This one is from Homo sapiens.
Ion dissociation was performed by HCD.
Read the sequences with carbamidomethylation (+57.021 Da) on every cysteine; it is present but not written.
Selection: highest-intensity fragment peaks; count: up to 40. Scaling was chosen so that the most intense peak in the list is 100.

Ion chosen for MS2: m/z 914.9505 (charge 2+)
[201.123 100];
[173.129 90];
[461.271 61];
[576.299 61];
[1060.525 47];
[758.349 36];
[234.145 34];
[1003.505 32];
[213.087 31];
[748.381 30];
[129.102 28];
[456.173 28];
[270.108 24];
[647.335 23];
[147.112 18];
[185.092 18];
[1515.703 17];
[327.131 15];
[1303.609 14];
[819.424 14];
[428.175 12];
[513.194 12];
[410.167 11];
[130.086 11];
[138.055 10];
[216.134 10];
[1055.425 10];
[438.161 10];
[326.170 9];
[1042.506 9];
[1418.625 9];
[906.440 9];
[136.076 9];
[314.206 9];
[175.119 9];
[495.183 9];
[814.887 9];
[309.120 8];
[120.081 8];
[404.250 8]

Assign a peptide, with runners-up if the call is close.
SLLPDGGEGPSATAN(+0.98)GGLSK [very strong]

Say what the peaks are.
[(129.102, "y1-H2O+"), (130.086, "y1-NH3+"), (147.112, "y1+"), (173.129, "a2+"), (185.092, "internal PS"), (201.123, "b2+"), (213.087, "internal PD"), (216.134, "y2-H2O+"), (234.145, "y2+"), (270.108, "internal PDG"), (314.206, "b3+"), (326.170, "internal LPD"), (327.131, "internal PDGG"), (404.250, "y4+"), (456.173, "internal PDGGE"), (461.271, "y5+"), (513.194, "internal PDGGEG"), (576.299, "y6+"), (647.335, "y7+"), (748.381, "y8+"), (758.349, "y17++"), (814.887, "y18++"), (819.424, "y9+"), (1003.505, "y11+"), (1042.506, "y12-H2O+"), (1060.525, "y12+"), (1303.609, "y15+"), (1418.625, "y16+"), (1515.703, "y17+")]

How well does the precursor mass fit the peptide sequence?
The error is +0.8 ppm relative to the theoretical m/z of 914.9498.

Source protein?
P-selectin glycoprotein ligand 1 (SELPLG, Q14242), residues 367 to 386.

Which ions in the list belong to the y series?
y1, y2, y4, y5, y6, y7, y8, y9, y11, y12, y15, y16, y17 and y18.

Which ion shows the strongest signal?
The peak at m/z 201.123 is b2+: the first 2 residues (SL), charge 1+.